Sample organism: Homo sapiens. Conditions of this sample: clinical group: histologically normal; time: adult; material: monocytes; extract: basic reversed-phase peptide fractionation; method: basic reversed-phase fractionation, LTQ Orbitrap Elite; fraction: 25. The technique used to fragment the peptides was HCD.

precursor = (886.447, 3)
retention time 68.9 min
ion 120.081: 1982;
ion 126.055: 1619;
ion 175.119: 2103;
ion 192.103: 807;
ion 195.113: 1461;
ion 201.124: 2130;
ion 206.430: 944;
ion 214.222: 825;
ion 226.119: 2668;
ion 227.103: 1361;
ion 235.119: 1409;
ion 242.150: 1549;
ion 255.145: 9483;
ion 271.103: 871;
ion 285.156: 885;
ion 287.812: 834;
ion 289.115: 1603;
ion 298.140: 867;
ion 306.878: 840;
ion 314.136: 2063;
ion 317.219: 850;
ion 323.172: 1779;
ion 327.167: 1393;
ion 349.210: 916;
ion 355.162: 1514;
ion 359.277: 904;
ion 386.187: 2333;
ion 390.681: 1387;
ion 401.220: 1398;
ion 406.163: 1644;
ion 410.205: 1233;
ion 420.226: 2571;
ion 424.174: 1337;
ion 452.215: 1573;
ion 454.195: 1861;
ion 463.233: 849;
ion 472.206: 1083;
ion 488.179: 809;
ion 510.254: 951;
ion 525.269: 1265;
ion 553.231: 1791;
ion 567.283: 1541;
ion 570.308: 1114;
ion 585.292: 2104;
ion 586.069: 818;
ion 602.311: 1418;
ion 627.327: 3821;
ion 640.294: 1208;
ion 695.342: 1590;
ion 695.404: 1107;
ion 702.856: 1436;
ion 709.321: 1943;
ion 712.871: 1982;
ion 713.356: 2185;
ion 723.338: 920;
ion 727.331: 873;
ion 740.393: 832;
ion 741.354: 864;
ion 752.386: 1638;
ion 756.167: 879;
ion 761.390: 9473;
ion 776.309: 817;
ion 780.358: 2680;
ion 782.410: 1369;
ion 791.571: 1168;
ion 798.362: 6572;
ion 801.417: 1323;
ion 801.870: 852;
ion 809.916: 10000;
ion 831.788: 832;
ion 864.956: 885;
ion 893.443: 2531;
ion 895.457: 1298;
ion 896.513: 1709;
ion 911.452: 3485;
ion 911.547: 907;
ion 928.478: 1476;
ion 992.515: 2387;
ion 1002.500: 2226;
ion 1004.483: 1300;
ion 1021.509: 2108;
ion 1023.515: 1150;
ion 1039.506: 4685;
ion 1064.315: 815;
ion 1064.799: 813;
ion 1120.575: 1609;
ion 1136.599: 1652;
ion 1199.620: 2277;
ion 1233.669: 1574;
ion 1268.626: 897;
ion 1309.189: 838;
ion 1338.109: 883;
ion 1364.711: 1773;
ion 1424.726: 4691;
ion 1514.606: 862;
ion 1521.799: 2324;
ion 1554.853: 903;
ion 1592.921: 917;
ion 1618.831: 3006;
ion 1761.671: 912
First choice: TPGAPESSALQPPPQSSEGLVGALMHV, 98%
PTMs: none | Chemical formula: C115H185N31O39S | Intensity explained: 58% | Cleavages seen: 14 of 26 | Source protein: Actin nucleation-promoting factor WAS (WAS, P42768) | Observed mass: 2656.319 Da
Matched peaks:
255.145 y2
386.187 y3
570.308 y5
627.327 y6
896.513 y9
1199.620 y12
1424.726 y14
712.871 y14²⁺
1521.799 y15
761.390 y15²⁺
1618.831 y16
809.916 y16²⁺
327.167 b4
640.294 b7
727.331 b8
798.362 b9
911.452 b10
1039.506 b11
752.386 y15-H2O²⁺
801.417 y16-NH3²⁺
864.956 y17-H2O²⁺
709.321 b8-H2O
780.358 b9-H2O
893.443 b10-H2O
1021.509 b11-H2O
195.113 internal PP
226.119 internal QP
227.103 internal PE
242.150 internal LQ
298.140 internal APE
314.136 internal PES
323.172 internal QPP
355.162 internal GAPE
410.205 internal PPQS
420.226 internal QPPP
452.215 internal PGAPE
472.206 internal PESSA
585.292 internal PESSAL